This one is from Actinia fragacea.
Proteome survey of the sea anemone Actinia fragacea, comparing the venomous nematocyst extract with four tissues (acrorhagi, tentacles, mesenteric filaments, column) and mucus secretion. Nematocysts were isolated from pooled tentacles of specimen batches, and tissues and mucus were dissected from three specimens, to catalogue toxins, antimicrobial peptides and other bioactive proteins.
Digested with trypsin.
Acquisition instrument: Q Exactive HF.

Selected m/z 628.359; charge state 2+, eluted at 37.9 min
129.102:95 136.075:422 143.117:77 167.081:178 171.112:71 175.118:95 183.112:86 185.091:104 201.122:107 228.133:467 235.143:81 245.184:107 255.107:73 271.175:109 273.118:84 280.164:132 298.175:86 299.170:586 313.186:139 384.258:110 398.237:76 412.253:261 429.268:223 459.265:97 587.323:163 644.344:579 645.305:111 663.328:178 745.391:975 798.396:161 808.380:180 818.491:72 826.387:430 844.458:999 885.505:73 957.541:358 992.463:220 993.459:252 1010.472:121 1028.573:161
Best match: GAVAIVTGGAGGIGR (very strong)
Mods: none
Elemental formula: C53H94N18O17
Theoretical neutral mass: 1254.7044 Da
Intensity explained: 60%
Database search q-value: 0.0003
Fragment annotation:
175.118	y1
459.265	y5
587.323	y7
644.344	y8
745.391	y9
844.458	y10
957.541	y11
1028.573	y12
228.133	b3
299.170	b4
412.253	b5
271.175	a4
384.258	a5
143.117	internal AV-CO
171.112	internal AV
183.112	internal VT-H2O
201.122	internal VT